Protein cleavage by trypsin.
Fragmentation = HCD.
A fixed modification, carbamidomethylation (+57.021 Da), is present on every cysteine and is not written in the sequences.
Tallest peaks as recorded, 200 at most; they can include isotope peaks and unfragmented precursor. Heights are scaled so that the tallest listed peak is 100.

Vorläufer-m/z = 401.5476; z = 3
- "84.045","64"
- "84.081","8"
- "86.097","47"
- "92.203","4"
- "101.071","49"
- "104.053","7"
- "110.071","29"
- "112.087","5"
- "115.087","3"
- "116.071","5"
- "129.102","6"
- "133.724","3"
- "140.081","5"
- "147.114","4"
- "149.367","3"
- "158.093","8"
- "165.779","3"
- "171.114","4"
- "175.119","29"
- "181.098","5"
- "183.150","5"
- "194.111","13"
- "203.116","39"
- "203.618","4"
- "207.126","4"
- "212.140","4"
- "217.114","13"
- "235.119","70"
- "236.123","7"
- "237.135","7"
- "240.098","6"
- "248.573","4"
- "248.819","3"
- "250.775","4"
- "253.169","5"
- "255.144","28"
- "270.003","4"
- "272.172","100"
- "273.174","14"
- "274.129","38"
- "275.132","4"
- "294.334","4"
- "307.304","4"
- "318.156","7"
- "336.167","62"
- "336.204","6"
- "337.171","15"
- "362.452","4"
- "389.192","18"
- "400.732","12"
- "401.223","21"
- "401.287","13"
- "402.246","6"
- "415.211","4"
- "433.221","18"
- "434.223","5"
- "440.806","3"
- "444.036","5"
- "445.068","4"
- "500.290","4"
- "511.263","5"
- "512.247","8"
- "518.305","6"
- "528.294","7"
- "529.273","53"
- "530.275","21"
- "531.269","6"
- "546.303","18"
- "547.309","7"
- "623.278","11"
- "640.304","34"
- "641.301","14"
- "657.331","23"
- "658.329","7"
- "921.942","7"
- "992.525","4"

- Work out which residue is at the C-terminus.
  R, arginine.

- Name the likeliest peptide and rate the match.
  HPTPLQQEPR
Assignment confidence: 99%
Other contenders: nothing close

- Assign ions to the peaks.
  272.172 [y2], 235.119 [b2], 84.045 [imm. E-H2O], 336.167 [b3], 529.273 [y4], 101.071 [imm. Q], 86.097 [imm. L/I], 640.304 [y5-NH3], 110.071 [imm. H], 175.119 [y1], 255.144 [y2-NH3], 657.331 [y5], 530.275 [y4 iso1], 546.303 [b5], 433.221 [b4], 337.171 [b3 iso1], 273.174 [y2 iso1], 217.114 [b4 2+], 158.093 [y1-NH3], 512.247 [y4-NH3], 547.309 [b5 iso1], 658.329 [y5 iso1], 528.294 [b5-H2O], 236.123 [b2 iso1], 318.156 [b3-H2O], 518.305 [a5], 511.263 [y4-H2O], 434.223 [b4 iso1], 112.087 [imm. R-NH3], 415.211 [b4-H2O], 207.126 [a2]

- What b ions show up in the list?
  b2, b3, b4 and b5.